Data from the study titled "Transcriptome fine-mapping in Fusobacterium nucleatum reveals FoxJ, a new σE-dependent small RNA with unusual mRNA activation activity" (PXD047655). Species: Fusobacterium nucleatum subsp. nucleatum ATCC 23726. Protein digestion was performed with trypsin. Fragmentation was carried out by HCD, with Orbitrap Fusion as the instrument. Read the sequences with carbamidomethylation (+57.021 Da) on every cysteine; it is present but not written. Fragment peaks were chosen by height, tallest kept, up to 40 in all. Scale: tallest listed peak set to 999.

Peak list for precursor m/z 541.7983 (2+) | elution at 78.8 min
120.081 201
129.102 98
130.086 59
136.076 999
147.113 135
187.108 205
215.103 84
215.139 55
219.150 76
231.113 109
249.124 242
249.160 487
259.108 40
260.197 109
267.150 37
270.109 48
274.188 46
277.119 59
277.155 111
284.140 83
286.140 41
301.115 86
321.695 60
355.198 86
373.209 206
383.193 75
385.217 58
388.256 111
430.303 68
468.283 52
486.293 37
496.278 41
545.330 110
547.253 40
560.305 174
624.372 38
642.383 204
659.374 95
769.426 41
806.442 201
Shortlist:
1. YIFVGDGAIK, firm
Molecular formula: C52H79N11O14 | Calculated monoisotopic mass: 1081.5808 Da | Precursor error: +1.2 ppm | Matched intensity: 56% | Cleavages seen: 6 of 9 | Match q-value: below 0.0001 | Protein: Universal bacterial protein YeaZ (yeaZ, D5REG8) | Neutral mass: 1081.582 Da
Ion assignments: {"y(1)": 147.113, "y(2)": 260.197, "y(4)": 388.256, "y(6)": 560.305, "y(7)": 659.374, "y(8)": 806.442, "b(2)": 277.155, "y(1)-H2O": 129.102, "y(1)-NH3": 130.086, "a(2)": 249.160, "int(GDGA)": 301.115, "immonium F": 120.081, "immonium Y": 136.076}